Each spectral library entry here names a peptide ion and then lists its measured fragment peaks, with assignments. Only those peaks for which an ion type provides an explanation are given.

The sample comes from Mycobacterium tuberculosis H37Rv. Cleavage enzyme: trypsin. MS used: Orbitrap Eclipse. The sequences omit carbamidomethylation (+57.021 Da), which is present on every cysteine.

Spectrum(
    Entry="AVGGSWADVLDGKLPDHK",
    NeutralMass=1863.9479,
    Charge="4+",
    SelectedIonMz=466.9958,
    data=[(110.071, 676, "immonium H"), (129.102, 686, "y1-H2O"), (143.118, 999, "a2"), (147.113, 263, "y1"), (159.092, 635, "immonium W"), (171.113, 266, "b2"), (186.124, 244, "internal GK"), (187.108, 682, "internal DV-CO"), (215.104, 182, "internal DV"), (246.124, 173, "internal SW-CO"), (266.161, 284, "y2-H2O"), (274.119, 172, "internal SW"), (284.173, 760, "y2"), (389.217, 268, "y7-NH3++"), (478.243, 339, "y4-H2O"), (496.253, 782, "y4"), (511.787, 346, "y9++"), (609.339, 356, "y5"), (618.835, 190, "y11++"), (654.353, 235, "y12++"), (794.453, 338, "y7"), (909.480, 450, "y8"), (1022.564, 204, "y9")]
)
Reliability: almost certain, 99%

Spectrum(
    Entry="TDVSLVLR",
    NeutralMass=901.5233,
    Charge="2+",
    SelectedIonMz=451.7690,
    data=[(158.093, 69, "y1-NH3"), (175.119, 399, "y1"), (187.108, 141, "internal VS"), (189.087, 201, "a2"), (201.124, 111, "internal SL"), (217.082, 395, "b2"), (271.177, 75, "y2-NH3"), (288.204, 79, "y2"), (387.273, 146, "y3"), (500.357, 208, "y4"), (587.389, 999, "y5"), (686.457, 634, "y6"), (801.482, 224, "y7")]
)
Reliability: almost certain, 99%